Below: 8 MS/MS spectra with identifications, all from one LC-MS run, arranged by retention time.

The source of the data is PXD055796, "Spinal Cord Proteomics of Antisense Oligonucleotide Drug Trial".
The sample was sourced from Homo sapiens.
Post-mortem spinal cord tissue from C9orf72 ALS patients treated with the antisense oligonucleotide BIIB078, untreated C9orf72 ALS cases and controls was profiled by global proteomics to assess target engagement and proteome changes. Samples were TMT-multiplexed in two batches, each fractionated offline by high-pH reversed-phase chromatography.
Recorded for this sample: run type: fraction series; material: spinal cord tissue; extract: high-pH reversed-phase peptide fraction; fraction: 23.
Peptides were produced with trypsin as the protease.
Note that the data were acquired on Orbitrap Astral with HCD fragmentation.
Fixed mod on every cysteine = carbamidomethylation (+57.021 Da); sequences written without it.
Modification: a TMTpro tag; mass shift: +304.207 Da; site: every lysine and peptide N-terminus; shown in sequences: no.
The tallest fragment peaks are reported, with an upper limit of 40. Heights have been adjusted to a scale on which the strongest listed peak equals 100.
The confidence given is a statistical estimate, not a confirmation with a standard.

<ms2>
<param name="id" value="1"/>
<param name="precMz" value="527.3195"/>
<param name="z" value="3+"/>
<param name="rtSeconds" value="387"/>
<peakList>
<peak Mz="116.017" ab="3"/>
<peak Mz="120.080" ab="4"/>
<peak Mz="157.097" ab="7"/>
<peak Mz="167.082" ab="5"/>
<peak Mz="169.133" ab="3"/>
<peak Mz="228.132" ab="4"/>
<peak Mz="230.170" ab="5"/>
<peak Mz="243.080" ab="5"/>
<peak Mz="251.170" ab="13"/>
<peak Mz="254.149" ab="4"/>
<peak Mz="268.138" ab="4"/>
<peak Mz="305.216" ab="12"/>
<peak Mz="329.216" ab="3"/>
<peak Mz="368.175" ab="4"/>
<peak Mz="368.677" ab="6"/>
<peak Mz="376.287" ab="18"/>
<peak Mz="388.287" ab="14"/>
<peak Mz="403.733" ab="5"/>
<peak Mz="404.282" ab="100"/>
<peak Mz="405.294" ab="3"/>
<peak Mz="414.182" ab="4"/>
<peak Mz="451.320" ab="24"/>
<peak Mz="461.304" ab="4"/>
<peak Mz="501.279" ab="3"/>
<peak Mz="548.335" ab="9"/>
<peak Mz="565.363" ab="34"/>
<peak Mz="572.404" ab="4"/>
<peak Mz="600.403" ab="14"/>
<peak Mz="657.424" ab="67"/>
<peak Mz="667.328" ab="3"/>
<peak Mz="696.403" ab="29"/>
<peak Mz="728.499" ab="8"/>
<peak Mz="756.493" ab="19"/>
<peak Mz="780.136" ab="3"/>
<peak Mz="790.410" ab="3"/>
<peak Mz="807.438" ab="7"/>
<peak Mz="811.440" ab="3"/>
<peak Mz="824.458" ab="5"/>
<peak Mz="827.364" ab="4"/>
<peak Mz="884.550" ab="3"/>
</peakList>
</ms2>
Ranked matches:
1. VPVGVQMNK [near certain]
Share of listed intensity explained: 78% | Cleavages seen: 7 of 8 | Observed mass: 1578.937 Da
What each peak is: 157.10 [int(VG)], 228.13 [int(VQ)], 254.15 [int(PVG)], 305.22 [cleaved tag], 376.29 [a1], 404.28 [b1], 451.32 [y1], 548.34 [y2-NH3], 565.36 [y2], 572.40 [a3], 600.40 [b3], 657.42 [b4], 696.40 [y3], 728.50 [a5], 756.49 [b5], 807.44 [y4-NH3], 824.46 [y4], 884.55 [b6]

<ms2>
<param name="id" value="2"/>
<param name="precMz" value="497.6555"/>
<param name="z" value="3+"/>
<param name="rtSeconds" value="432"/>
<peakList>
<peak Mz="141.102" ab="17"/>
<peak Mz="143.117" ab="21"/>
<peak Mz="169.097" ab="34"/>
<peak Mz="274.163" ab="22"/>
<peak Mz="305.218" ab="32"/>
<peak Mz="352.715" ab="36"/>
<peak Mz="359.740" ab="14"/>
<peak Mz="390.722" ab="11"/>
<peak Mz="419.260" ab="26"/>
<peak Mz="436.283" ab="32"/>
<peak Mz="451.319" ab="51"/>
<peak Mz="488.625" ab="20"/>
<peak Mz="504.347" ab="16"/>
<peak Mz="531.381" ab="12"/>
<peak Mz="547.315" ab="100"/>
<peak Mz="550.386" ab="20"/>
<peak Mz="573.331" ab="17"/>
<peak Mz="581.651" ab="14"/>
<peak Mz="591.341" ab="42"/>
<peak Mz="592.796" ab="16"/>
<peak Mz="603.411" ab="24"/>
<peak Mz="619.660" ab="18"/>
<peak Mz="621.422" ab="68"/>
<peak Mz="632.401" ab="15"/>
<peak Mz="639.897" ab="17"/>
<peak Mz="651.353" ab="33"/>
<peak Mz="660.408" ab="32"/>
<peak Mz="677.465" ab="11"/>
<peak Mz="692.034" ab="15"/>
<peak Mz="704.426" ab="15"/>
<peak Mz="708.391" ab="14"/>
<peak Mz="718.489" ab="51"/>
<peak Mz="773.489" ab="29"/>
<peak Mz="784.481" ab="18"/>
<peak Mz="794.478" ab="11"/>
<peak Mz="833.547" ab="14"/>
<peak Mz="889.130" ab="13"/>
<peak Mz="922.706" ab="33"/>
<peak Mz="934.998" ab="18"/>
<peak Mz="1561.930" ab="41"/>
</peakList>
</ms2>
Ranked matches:
1. NQLLPAVK [near certain]
Share of listed intensity explained: 41% | Cleavages seen: 7 of 7 | Observed mass: 1489.945 Da
What each peak is: 359.74 [y4++], 419.26 [b1], 451.32 [y1], 547.32 [b2], 550.39 [y2], 603.41 [y3-H2O], 621.42 [y3], 632.40 [a3], 660.41 [b3], 718.49 [y4], 773.49 [b4]

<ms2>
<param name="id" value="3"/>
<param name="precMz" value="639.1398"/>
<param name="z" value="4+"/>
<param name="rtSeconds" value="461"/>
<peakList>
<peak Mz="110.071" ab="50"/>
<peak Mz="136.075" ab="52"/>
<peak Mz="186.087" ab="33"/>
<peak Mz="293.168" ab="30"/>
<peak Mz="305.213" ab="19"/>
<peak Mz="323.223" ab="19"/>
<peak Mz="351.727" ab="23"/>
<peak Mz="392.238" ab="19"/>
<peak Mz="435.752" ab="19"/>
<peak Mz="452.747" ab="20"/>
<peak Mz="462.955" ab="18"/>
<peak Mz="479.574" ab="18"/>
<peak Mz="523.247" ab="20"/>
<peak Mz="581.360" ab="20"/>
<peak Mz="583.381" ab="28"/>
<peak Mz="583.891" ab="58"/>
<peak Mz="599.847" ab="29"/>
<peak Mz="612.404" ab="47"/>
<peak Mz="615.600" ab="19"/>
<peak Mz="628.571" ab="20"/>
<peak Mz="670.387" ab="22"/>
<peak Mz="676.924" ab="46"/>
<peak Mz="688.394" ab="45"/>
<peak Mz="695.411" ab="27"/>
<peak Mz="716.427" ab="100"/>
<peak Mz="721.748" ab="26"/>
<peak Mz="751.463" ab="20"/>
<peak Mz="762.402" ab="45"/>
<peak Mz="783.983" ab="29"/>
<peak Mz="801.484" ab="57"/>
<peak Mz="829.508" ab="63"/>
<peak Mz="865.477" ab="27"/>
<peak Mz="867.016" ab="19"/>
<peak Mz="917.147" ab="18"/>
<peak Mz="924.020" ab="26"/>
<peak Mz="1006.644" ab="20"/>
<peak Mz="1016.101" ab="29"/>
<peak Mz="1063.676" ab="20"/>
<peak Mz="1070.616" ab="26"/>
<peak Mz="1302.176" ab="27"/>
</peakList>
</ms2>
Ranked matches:
1. AGPGTLSVTIEGPSKVK [very likely]
Share of listed intensity explained: 28% | Cleavages seen: 6 of 16 | Observed mass: 2552.530 Da
What each peak is: 305.21 [cleaved tag], 583.89 [y5++], 612.40 [y6++], 670.39 [b5-H2O], 676.92 [y7++], 688.39 [b5], 783.98 [y9++], 801.48 [b6], 1070.62 [b9-H2O]

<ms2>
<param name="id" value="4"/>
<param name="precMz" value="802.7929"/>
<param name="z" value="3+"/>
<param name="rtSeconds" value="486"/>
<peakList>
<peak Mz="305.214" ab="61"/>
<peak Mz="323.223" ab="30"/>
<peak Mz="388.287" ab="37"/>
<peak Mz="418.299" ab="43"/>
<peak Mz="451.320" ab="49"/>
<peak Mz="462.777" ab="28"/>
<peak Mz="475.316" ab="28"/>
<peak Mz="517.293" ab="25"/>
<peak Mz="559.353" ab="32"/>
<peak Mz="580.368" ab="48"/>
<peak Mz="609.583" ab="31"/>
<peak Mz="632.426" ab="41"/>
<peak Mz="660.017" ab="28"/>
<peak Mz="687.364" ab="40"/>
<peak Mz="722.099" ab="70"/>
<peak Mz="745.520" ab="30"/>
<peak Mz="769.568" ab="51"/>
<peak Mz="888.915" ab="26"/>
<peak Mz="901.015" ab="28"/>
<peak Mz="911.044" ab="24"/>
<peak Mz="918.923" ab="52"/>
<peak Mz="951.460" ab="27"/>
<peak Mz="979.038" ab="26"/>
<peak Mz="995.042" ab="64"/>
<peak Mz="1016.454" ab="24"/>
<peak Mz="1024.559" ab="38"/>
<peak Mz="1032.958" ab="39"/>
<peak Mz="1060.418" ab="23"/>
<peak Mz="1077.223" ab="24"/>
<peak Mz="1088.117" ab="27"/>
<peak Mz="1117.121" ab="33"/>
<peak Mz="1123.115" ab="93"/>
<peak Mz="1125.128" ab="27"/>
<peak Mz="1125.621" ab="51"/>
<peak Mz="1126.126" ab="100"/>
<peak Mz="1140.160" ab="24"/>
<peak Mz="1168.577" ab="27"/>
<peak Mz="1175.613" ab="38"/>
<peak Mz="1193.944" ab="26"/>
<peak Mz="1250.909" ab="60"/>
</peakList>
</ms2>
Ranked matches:
1. LTLLTCQVRPNPEEK [very likely]
Share of listed intensity explained: 21% | Cleavages seen: 5 of 14 | Observed mass: 2405.357 Da
What each peak is: 305.21 [cleaved tag], 418.30 [b1], 451.32 [y1], 580.37 [y2], 632.43 [b3], 745.52 [b4], 995.04 [y14++]

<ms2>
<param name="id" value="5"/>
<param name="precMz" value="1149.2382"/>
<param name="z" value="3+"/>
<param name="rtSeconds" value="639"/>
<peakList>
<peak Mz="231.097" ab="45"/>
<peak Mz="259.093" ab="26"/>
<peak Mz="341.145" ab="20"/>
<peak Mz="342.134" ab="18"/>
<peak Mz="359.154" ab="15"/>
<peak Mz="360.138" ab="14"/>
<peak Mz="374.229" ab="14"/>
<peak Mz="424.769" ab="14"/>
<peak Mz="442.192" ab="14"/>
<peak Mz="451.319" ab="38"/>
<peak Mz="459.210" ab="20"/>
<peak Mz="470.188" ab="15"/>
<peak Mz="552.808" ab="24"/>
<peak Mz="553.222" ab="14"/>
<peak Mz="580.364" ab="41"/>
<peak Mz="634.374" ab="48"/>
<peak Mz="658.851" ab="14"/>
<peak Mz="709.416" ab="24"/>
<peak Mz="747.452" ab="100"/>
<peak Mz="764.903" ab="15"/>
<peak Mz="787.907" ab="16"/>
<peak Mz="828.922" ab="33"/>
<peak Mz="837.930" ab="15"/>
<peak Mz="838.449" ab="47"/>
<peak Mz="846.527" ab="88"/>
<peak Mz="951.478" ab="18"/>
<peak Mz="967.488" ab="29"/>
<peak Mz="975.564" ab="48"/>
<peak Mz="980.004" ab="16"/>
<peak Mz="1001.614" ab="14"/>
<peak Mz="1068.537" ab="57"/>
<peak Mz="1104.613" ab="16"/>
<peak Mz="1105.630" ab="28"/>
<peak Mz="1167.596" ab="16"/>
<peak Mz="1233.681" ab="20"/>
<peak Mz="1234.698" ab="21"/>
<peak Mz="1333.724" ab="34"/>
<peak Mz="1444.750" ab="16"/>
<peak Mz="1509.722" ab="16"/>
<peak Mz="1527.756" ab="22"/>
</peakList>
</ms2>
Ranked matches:
1. ETVIVEEQTEETQVTEEVTEEEEK [near certain]
Share of listed intensity explained: 67% | Cleavages seen: 13 of 23 | Observed mass: 3444.693 Da
What each peak is: 231.10 [int(TE)], 259.09 [int(EE)], 341.15 [int(EQT-H2O)], 359.15 [int(EQT)], 451.32 [y1], 459.21 [int(VTEE)], 580.36 [y2], 634.37 [b3], 709.42 [y3], 747.45 [b4], 838.45 [y4], 846.53 [b5], 967.49 [y5], 975.56 [b6], 1068.54 [y6], 1104.61 [b7], 1167.60 [y7], 1333.72 [b9], 1444.75 [b10-H2O], 1509.72 [y10-NH3]

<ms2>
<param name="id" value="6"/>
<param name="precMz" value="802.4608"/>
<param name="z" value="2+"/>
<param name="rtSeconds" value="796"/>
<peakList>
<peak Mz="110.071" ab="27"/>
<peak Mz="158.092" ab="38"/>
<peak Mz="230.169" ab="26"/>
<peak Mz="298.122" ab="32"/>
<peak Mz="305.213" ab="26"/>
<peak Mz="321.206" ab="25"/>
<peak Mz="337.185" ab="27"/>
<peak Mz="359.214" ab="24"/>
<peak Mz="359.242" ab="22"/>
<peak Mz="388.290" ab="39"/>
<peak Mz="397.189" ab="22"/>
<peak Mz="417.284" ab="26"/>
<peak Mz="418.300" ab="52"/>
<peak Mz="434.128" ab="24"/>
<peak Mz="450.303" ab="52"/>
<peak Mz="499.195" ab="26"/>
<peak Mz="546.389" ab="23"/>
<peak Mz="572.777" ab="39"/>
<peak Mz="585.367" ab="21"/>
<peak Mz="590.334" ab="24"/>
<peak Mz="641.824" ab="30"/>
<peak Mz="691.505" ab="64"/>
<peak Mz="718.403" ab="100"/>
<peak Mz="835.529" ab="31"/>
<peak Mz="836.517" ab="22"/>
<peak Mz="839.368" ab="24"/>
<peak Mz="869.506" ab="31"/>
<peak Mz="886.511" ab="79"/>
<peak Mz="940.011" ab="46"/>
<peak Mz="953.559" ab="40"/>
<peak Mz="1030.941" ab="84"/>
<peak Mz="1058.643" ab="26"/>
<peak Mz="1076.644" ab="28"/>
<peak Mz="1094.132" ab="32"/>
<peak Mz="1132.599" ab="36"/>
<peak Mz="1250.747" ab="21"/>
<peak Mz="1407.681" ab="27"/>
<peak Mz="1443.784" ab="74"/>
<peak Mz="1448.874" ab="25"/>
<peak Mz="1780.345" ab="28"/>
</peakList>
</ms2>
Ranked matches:
1. NALDPMSVLLAR [very likely]
Share of listed intensity explained: 26% | Cleavages seen: 3 of 11 | Observed mass: 1602.907 Da
What each peak is: 158.09 [y1-NH3], 305.21 [cleaved tag], 321.21 [y6-NH3++], 359.24 [y3], 585.37 [b3-H2O], 718.40 [b4], 869.51 [y8-NH3], 886.51 [y8], 1132.60 [b8]

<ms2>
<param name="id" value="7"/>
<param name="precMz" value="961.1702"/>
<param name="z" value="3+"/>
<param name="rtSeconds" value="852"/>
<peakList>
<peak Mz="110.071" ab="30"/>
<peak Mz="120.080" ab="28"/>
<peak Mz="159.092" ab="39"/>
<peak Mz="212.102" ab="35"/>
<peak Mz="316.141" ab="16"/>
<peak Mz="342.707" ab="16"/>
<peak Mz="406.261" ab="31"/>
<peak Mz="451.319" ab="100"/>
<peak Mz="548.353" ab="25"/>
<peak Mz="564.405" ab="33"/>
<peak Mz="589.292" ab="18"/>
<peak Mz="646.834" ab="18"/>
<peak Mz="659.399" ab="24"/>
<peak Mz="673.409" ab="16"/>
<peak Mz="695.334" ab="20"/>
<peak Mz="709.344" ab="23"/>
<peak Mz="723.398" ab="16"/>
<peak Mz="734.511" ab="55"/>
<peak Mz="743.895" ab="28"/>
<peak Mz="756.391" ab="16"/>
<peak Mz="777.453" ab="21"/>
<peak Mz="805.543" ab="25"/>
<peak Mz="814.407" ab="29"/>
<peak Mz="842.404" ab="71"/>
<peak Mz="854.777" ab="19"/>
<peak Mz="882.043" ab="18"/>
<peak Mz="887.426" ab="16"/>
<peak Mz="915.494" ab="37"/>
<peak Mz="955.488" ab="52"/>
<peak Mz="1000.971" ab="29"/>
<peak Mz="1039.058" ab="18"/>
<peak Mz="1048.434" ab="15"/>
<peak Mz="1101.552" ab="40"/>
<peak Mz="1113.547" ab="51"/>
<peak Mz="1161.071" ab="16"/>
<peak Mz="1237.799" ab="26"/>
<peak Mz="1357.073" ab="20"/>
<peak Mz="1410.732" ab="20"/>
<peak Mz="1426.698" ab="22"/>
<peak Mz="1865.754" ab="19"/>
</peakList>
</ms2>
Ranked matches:
1. TECFITGWGETQGTFGAGLLK [very likely]
Share of listed intensity explained: 46% | Cleavages seen: 9 of 20 | Observed mass: 2880.489 Da
What each peak is: 120.08 [imm(F)], 159.09 [imm(W)], 406.26 [b1], 451.32 [y1], 564.41 [y2], 695.33 [b3], 734.51 [y4], 805.54 [y5], 814.41 [a4], 842.40 [b4], 955.49 [b5], 1113.55 [b7]

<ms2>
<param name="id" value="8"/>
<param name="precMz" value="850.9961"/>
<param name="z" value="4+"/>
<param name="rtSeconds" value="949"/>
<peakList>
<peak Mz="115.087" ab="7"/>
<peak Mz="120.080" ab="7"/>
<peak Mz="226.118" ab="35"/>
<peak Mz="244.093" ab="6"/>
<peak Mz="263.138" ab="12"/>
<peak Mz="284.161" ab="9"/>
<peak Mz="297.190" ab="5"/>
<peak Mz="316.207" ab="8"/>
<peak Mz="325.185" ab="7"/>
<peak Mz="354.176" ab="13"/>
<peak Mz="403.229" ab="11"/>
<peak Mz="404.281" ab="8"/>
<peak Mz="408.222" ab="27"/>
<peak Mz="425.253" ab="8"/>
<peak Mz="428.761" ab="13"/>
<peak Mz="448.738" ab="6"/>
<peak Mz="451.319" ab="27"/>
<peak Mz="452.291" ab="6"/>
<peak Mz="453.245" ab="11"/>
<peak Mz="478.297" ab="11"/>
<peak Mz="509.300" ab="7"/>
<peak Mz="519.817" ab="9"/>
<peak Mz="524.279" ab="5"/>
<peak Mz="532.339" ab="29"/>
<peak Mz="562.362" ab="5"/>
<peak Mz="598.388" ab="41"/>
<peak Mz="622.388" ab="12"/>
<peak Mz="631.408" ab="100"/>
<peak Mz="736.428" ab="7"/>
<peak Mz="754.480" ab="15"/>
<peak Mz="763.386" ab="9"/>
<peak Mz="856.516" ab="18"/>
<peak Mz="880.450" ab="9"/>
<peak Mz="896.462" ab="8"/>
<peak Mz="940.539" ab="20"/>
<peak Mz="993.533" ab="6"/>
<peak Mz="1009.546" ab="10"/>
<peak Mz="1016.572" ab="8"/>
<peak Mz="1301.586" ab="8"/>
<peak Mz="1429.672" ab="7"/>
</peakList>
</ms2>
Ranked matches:
1. VQVPQVTLSLPGAQVAGGELLVGEGVFK [very likely]
Share of listed intensity explained: 61% | Cleavages seen: 9 of 27 | Observed mass: 3399.955 Da
What each peak is: 120.08 [imm(F)], 226.12 [int(PQ)], 244.09 [int(GGE)], 325.19 [int(QVP)], 354.18 [int(PGAQ)], 404.28 [b1], 451.32 [y1], 453.25 [int(QVPQ)], 524.28 [int(PGAQVA)], 532.34 [b2], 598.39 [y2], 631.41 [b3], 754.48 [y4], 856.52 [b5], 940.54 [y6], 1016.57 [y18++]
Likely co-fragmented peptide: FGINCLIQFEDFANANAFR/3 at m/z 851.10, with 509.30 [b2], 622.39 [b3], 736.43 [b4], 763.39 [y7], 896.46 [b5], 1009.55 [b6], 1301.59 [y11]